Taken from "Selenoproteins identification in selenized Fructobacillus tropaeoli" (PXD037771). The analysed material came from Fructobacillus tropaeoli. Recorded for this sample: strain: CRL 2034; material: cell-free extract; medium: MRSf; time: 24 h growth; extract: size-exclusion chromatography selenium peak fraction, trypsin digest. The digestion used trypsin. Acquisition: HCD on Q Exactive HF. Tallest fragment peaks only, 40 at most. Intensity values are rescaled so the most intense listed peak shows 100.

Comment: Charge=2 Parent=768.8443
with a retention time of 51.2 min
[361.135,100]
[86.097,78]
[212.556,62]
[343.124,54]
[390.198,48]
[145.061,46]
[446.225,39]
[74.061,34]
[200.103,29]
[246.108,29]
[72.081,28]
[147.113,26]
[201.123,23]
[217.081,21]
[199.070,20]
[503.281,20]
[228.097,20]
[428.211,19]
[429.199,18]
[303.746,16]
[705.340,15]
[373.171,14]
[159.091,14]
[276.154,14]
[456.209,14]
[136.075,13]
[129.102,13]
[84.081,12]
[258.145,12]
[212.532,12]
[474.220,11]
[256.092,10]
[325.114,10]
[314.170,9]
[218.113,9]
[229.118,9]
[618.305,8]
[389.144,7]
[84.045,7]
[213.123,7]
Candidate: SGTDIGDWSDINEK
Probability: 99%
Modifications: none
Chemical formula: C64H97N17O27
Theoretical neutral mass: 1535.6740 Da
Precursor error: +0.0 ppm
Ion assignments:
  361.135 b4
  86.097 Imm-L/I
  343.124 b4-H2O
  390.198 y3
  145.061 b2
  446.225 a5
  74.061 Imm-T
  246.108 b3
  147.113 y1
  201.123 int(DI-CO)
  217.081 int(TD)
  199.070 int(TD-H2O)
  503.281 y4
  228.097 b3-H2O
  705.340 y6
  373.171 y3-NH3
  159.091 Imm-W
  276.154 y2
  456.209 b5-H2O
  129.102 y1-H2O
  84.081 Imm-K-NH3
  258.145 y2-H2O
  474.220 b5
  218.113 a3
  229.118 int(DI)
  618.305 y5
  389.144 int(DWS)
  84.045 Imm-E-H2O